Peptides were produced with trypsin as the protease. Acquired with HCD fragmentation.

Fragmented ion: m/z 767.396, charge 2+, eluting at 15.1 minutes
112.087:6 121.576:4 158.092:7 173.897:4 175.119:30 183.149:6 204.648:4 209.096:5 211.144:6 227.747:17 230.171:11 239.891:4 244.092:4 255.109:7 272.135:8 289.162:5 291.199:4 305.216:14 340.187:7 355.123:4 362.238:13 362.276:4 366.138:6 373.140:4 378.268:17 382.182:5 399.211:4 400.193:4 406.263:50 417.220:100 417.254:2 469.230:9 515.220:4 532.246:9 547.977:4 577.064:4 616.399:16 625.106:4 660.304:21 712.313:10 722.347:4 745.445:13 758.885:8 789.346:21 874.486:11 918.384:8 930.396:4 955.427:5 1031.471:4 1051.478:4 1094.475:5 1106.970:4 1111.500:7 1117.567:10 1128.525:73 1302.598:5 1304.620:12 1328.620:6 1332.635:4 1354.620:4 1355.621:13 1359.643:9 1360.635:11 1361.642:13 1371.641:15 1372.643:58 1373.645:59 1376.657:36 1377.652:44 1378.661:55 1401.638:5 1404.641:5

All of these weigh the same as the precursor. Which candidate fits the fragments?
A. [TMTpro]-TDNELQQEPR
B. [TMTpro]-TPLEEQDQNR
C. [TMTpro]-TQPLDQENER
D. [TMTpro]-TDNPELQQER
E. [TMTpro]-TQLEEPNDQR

[TMTpro]-TPLEEQDQNR, option B. b and y ions matched: 3 for A, 14 for B, 3 for C, 3 for D and 4 for E.

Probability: 0.99
What each peak is:
112.09  Imm-R-NH3
158.09  y1-NH3
175.12  y1
183.15  int PL-CO
211.14  int PL
244.09  int QD
272.14  y2-NH3
289.16  y2
305.22  whole tag
340.19  int PLE
378.27  a1
399.21  y3-H2O
400.19  y3-NH3
406.26  b1
417.22  y3
469.23  int PLEE
515.22  y4-NH3
532.25  y4
616.40  b3
660.30  y5
712.31  int PLEEQD
745.45  b4
758.89  precursor-NH3++
789.35  y6
874.49  b5
918.38  y7
1031.47  y8
1111.50  y9-NH3
1117.57  b7
1128.53  y9